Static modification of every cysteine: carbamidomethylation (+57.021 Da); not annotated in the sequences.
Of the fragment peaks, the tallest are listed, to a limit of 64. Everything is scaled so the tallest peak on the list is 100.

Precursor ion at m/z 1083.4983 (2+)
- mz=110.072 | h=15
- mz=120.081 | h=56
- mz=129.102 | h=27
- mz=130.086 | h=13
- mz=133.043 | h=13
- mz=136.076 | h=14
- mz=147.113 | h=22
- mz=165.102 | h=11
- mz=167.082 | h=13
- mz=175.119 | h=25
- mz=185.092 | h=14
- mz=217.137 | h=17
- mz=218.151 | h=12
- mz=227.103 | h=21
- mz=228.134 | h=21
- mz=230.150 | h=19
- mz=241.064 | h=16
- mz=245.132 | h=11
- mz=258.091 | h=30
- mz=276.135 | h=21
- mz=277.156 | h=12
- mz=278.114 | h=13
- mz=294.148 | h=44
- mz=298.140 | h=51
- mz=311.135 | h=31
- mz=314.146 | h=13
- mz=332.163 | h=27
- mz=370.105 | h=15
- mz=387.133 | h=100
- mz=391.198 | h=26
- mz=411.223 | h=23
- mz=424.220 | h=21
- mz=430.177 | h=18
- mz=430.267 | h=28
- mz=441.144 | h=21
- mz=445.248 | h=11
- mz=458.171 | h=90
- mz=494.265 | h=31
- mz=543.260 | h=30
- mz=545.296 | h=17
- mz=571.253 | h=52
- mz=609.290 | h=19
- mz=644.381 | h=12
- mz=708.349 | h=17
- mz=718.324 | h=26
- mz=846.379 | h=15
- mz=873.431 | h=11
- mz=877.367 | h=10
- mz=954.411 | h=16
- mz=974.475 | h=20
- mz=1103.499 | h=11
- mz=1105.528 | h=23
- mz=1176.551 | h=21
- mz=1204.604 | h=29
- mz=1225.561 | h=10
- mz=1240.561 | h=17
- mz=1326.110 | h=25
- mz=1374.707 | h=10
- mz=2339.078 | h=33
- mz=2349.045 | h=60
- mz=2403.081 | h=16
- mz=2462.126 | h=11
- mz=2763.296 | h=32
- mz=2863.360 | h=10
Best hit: [+27.9949]-GPQLFHMDPSGTFVQYDAK
Chance of being right: 40%
Close rivals: other 60%
Observed mass: 2164.982 Da
Ion assignments: 110.072 = imm H, 120.081 = imm F, 129.102 = y1-H2O, 130.086 = y1-NH3, 136.076 = imm Y, 147.113 = y1, 218.151 = y2, 311.135 = b3, 424.220 = b4, 708.349 = b6, 954.411 = b8

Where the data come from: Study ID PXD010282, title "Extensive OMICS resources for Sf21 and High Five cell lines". Organisms in this study: Spodoptera frugiperda and Trichoplusia ni. Proteins were proteolysed with trypsin. Where isotope peaks gave a fragment's charge, it was converted to its singly charged m/z.